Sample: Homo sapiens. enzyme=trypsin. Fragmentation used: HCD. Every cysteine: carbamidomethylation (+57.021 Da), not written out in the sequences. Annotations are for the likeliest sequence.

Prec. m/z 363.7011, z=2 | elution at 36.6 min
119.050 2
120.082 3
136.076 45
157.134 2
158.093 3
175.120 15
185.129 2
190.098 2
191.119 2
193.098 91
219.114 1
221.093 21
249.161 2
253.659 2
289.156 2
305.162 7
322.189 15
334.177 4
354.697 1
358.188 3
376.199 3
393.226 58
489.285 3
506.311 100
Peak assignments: 175.120 y1 +R; 322.189 y2 +F; 393.226 y3 +A; 506.311 y4 +L; 253.659 y4++; 221.093 b2 +GY; 334.177 b3 +L; 158.093 y1-NH3; 305.162 y2-NH3; 376.199 y3-NH3; 489.285 y4-NH3; 193.098 a2; 354.697 precursor-H2O++; 157.134 internal LA-CO; 185.129 internal LA; 191.119 internal AF-CO; 219.114 internal AF; 120.082 imm F; 136.076 imm Y
Interpretation: GYLAFR
Est. probability: 95%
Molecular formula: C35H51N9O8
Precursor mass error: +2.2 ppm
Explained intensity: 97%
Cleavages seen: 4 of 5